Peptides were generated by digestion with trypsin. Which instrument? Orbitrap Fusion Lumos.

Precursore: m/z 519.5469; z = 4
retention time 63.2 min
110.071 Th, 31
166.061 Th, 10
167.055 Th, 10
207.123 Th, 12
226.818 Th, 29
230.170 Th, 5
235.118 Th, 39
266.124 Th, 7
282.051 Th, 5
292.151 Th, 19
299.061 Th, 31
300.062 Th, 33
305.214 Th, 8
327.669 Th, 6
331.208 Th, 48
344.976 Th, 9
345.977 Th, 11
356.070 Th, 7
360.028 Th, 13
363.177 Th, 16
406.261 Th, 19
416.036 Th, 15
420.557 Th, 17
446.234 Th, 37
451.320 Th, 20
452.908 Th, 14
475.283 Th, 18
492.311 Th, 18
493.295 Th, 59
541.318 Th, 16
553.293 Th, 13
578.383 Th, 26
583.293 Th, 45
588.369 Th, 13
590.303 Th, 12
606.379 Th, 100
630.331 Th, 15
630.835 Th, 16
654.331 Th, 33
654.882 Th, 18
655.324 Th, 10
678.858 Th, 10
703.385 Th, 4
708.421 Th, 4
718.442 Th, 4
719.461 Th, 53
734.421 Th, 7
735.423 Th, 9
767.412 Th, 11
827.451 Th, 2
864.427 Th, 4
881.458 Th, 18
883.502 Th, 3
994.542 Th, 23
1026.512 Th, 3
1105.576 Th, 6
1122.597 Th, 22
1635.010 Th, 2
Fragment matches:
imm(H) 110.071
PH-CO internal 207.123
PH internal 235.118
HQ internal 266.124
y5^2+ 292.151
intact tag 305.214
y6^2+ 327.669
y3 331.208
PHQ internal 363.177
b1 406.261
y11^3+ 420.557
y4 446.234
y12^3+ 452.908
b2-H2O 475.283
b2 493.295
b7^2+ 541.318
y10-NH3^2+ 553.293
a3 578.383
y5 583.293
b3-H2O 588.369
PHQLN internal 590.303
b3 606.379
y11^2+ 630.331
y11^2+ 13C 630.835
y6 654.331
b9^2+ 654.882
y12^2+ 678.858
PHQLNI internal 703.385
b4 719.461
y7 767.412
y8-NH3 864.427
y8 881.458
y9 994.542
y10-NH3 1105.576
y10 1122.597
Shortlist:
1. (tmtpro)-TSLIPHQLNIAHDVGR - 0.99
Mods: a TMTpro tag on the N-terminus
Formula: C85[13C]7H152N26[15N]2O26
Monoisotopic mass: 2074.1608 Da
Error: -1.1 ppm
Bonds covered: 13 of 15
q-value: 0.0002